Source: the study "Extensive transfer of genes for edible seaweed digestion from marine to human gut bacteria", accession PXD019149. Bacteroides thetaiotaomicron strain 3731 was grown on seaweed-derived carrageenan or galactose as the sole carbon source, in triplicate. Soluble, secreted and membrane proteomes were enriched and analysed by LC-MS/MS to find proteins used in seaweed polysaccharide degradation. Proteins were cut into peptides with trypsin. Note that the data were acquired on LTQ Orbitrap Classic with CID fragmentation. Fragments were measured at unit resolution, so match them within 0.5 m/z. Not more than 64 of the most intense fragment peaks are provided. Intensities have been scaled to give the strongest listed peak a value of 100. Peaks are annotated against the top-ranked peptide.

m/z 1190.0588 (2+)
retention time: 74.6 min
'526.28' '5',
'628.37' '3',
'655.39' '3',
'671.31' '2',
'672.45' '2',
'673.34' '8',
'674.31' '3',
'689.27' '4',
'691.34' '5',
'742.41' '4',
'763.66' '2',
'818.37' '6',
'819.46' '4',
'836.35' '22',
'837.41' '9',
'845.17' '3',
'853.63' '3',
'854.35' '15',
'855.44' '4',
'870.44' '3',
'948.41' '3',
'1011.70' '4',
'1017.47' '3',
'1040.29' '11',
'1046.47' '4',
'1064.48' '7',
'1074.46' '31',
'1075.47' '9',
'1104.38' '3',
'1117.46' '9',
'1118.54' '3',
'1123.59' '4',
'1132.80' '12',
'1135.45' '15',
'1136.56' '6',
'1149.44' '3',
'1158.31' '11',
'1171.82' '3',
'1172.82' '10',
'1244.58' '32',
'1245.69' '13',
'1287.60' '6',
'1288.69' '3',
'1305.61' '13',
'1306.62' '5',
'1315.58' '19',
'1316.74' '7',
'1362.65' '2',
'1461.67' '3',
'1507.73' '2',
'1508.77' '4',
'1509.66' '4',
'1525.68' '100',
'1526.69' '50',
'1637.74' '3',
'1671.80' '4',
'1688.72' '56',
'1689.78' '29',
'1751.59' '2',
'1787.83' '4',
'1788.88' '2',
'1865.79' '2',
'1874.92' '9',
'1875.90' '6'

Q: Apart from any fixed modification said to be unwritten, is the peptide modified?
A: Yes, it is modified: oxidation on M15.

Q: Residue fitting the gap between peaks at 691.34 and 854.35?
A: The separation is 163.01, consistent with tyrosine (Y) at residue mass 163.06.

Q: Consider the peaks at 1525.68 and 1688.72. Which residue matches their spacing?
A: The residue mass of tyrosine (Y) is 163.06, which matches the gap of 163.04.

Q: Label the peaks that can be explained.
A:
628.37 y5
742.41 y6
870.44 y7
1017.47 y8
1074.46 y9
1244.58 y11
1315.58 y12
1525.68 y14
1688.72 y15
1787.83 y16
1874.92 y17
1011.70 y18^2+
1040.29 y19^2+
1132.80 y21^2+
691.34 b7
854.35 b8
1064.48 b10
1135.45 b11
1305.61 b13
1362.65 b14
1509.66 b15
1637.74 b16
1865.79 b18
1507.73 y14-18
1508.77 y14-17
1671.80 y15-17
673.34 b7-18
836.35 b8-18
1046.47 b10-18
1117.46 b11-18
1287.60 b13-18
855.44 b8 isotope
1075.47 y9 isotope
1136.56 b11 isotope
1245.69 y11 isotope
1306.62 b13 isotope
1316.74 y12 isotope
1526.69 y14 isotope
1689.78 y15 isotope
1788.88 y16 isotope
1875.90 y17 isotope

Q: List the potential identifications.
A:
1. DGQGFSVYPLAGIGM[Oxidation]QNNFYGK, confident